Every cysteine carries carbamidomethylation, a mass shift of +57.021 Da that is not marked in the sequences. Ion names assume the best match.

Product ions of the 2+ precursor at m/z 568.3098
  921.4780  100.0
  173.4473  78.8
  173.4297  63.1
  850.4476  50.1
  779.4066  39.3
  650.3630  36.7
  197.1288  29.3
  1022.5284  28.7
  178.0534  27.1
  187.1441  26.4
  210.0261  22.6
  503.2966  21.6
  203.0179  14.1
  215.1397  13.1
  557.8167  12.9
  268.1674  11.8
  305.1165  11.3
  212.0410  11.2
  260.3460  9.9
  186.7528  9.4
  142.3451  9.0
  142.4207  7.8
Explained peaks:
503.2966  y4
650.3630  y5 +F
779.4066  y6 +E
850.4476  y7 +A
921.4780  y8 +A
1022.5284  y9 +T
215.1397  b2 +IT
197.1288  b2-H2O
268.1674  b3-H2O
187.1441  a2
Interpretation: ITAAEFSQLR
Reliability: almost certain, 99%
PTMs: none; Chemical formula: C50H82N14O16; Bonds covered: 6 of 9; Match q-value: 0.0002; From protein: Cilia- and flagella-associated protein 263 (Cfap263, Q8C5T8); Location: 69-78; Protein's organism: Mus musculus; Measured neutral mass: 1134.605 Da

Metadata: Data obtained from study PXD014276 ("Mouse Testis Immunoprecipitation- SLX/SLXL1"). The sample was taken from Mus musculus. The peptides come from proteins digested with trypsin. Ion dissociation was performed by HCD.